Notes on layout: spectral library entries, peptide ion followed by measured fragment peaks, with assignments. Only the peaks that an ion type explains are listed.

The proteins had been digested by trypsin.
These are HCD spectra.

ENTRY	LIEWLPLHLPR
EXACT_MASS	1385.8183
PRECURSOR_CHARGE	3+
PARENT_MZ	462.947
m/z          Relative     Ion
102.0556     2            imm E
110.0717     8            imm H
159.0920     13           imm W
175.1193     7            y1
183.1492     9            internal LP-CO
199.1806     52           a2
211.1443     5            internal LP
215.1393     8            internal IE-CO
227.1758     8            b2
243.1350     5            internal IE
251.1507     5            internal LH
255.1472     6            y2-NH3
261.6613     13           y4^2+
272.1733     17           y2
288.1345     22           internal EW-CO
298.1188     16           internal EW-H2O
316.1293     16           internal EW
318.2035     2            y5^2+
348.2032     5            internal PLH
366.7297     26           y6^2+
385.2554     11           y3
423.2720     6            y7^2+
461.2874     7            internal LPLH
522.3153     21           y4
635.3986     10           y5
732.4515     100          y6
845.5367     16           y7
1031.6172    2            y8
1032.6234    2            y8 iso1
$$$$
Conf.: near certain

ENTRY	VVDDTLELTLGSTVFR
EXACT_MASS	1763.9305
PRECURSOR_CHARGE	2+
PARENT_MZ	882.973
m/z          Relative     Ion
120.0810     27           imm F
171.1493     42           a2
175.1193     34           y1
199.1442     25           b2
201.1240     9            internal TV
215.1390     5            internal TL
217.0824     4            internal DT
314.0987     13           internal DDT-H2O
322.1871     13           y2
330.1300     11           internal VDD
332.1095     14           internal DDT
429.1991     9            b4
431.1794     8            internal VDDT
445.1927     16           internal DDTL
512.2365     5            b5-H2O
522.3027     4            y4
530.2452     14           b5
609.3371     14           y5
643.3315     4            b6
666.3574     93           y6
754.3586     4            b7-H2O
772.3702     4            b7
779.4413     49           y7
880.4891     100          y8
993.5736     77           y9
1104.5999    14           y10-H2O
1122.6154    95           y10
1235.7004    40           y11
1336.7467    15           y12
1451.7753    5            y13
1566.8002    36           y14
$$$$
Conf.: near certain

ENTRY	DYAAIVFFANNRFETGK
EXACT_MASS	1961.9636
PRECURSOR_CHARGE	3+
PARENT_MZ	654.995
m/z          Relative     Ion
120.0811     52           imm F
129.1025     10           y1-H2O
130.0865     4            y1-NH3
136.0757     18           imm Y
147.1130     7            y1
157.1337     5            internal AI-CO
185.1287     10           internal AI
185.1649     10           internal IV-CO
204.1344     11           y2
213.1601     6            internal IV
219.1494     10           internal VF-CO
235.1079     4            internal YA
247.1440     6            internal VF
251.1028     100          a2
256.1655     10           internal AAI
267.1492     20           internal FF-CO
279.0977     44           b2
284.1970     5            internal AIV
295.1445     12           internal FF
304.1773     3            internal RF
305.1819     12           y3
350.1348     32           b3
355.2343     3            internal AAIV
394.2126     5            internal VFF
421.1725     10           b4
518.7629     3            y9^2+
592.2968     5            y10^2+
665.8295     11           y11^2+
715.3663     7            y12^2+
771.9070     4            y13^2+
772.4081     4            y13^2+ iso1
807.4249     3            y14^2+
842.9420     3            y15^2+
851.4426     4            y7
965.4784     9            y8
1019.4911    4            y9-NH3
1036.5153    17           y9
1166.5607    3            y10-NH3
1183.5850    16           y10
1330.6560    14           y11
1429.7212    5            y12
$$$$
Conf.: near certain

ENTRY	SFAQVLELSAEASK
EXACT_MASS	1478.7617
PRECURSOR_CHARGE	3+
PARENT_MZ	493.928
m/z          Relative     Ion
101.0715     5            imm Q
102.0554     16           imm E
120.0812     95           imm F
129.1027     36           y1-H2O
130.0865     12           y1-NH3
131.0813     8            internal SA-CO
147.1132     26           y1
159.0766     21           internal SA
173.1288     6            internal LS-CO
183.0765     10           internal AE-H2O
183.1133     11           internal LS-H2O
185.1650     11           internal VL-CO
200.1033     39           internal AQ
201.0871     12           internal AE
201.1233     6            internal LS
207.1131     100          a2
213.1607     5            internal VL
215.1391     11           internal LE-CO
216.1346     13           y2-H2O
234.1449     36           y2
235.1080     52           b2
243.1347     18           internal LE
288.1197     21           internal SAE
299.1714     16           internal AQV
305.1826     38           y3
306.1447     16           b3
359.1554     5            internal SAEA
416.2149     12           y4-H2O
434.2027     23           b4
434.2271     17           y4
505.2604     30           y5
515.2618     10           b5-H2O
516.2457     5            b5-NH3
533.2733     24           b5
592.2942     76           y6
646.3587     5            b6
705.3795     35           y7
816.4099     13           y8-H2O
834.4221     31           y8
$$$$
Conf.: near certain

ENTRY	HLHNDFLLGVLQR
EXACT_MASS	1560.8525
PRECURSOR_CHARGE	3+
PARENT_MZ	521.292
m/z          Relative     Ion
110.0717     14           imm H
120.0811     53           imm F
129.1024     16           internal GV-CO
157.0974     4            internal GV
158.0926     5            y1-NH3
171.1131     5            internal LG
175.1192     35           y1
242.1496     4            internal LQ
251.1502     10           b2
270.1805     7            internal LGV
286.1514     13           y2-NH3
303.1783     8            y2
309.1430     53           b5^2+
367.1371     9            internal HND
370.1984     9            b3-H2O
382.6768     8            b6^2+
388.2080     4            b3
399.2354     7            y3-NH3
416.2618     19           y3
439.2205     5            b7^2+
480.2211     4            internal LHND
514.2054     4            internal HNDF
515.3305     20           y4
555.3257     4            y5-NH3
572.3516     100          y5
617.2789     26           b5
685.4354     62           y6
736.3521     10           a6
764.3469     30           b6
798.5209     12           y7
849.4361     5            a7
877.4336     12           b7
$$$$
Conf.: near certain